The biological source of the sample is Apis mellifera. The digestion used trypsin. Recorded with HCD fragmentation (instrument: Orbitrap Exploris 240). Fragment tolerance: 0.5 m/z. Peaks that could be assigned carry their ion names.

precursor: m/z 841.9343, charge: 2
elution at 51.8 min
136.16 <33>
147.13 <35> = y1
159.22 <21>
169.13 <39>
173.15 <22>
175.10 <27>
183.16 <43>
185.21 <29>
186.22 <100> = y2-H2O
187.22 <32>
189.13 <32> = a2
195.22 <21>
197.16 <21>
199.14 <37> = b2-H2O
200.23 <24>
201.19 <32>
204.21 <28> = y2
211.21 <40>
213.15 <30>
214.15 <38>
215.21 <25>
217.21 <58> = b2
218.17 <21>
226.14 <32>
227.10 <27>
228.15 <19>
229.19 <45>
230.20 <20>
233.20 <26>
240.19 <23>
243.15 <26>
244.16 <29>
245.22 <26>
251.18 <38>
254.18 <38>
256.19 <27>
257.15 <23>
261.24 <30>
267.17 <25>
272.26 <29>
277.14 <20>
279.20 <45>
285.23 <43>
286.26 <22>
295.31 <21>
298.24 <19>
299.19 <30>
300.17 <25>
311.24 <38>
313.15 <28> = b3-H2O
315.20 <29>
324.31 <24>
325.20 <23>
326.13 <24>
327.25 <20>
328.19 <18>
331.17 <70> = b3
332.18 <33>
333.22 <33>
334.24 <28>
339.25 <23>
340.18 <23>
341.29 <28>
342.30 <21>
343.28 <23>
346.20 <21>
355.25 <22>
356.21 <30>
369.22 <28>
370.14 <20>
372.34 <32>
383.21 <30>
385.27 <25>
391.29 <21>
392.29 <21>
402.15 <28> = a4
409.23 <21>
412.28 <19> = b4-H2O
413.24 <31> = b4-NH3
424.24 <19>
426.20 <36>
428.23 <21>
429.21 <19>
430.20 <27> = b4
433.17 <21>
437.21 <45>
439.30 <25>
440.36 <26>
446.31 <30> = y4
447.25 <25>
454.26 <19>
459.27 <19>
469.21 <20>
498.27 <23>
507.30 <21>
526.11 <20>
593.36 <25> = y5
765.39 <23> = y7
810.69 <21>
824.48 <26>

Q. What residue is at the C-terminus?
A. Lysine (K)

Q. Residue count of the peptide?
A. Residues: 15.

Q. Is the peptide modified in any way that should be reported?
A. No, there is none to report.

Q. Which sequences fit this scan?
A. SENVLEFVTAFIEGK
ID confidence: 0.99